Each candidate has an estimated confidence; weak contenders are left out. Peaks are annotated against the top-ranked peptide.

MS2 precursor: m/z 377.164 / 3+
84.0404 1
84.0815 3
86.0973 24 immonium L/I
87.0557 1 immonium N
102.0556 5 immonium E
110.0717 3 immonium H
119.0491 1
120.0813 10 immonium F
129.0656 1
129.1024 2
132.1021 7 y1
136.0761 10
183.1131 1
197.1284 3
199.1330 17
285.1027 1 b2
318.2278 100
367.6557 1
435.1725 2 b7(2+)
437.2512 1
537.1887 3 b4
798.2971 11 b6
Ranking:
1. M[Oxidation]HDHFNAEI, 0.99
Modifications: oxidation on M1 | Chemical formula: C48H68N14O16S | Matched intensity: 32% | Cleavages seen: 5 of 8 | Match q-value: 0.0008 | Protein match: U5 small nuclear ribonucleoprotein 200 kDa helicase (SNRNP200, O75643) | Protein positions: 1732-1740 | Organism: Homo sapiens | Observed mass: 1128.470 Da | Residues the ladder does not order: M1-H2, D3-H4, F5-N6

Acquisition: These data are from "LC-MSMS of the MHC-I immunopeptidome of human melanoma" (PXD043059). The origin of the sample is Homo sapiens. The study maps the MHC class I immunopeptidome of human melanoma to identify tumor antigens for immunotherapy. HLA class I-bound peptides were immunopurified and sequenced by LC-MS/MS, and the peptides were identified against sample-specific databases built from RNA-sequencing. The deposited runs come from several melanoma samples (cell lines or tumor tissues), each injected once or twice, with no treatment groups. Experimental condition: extract: MHC class I immunoprecipitated peptides. Protease treatment was omitted before the peptides were measured. Tandem mass spectra were obtained on orbitrap.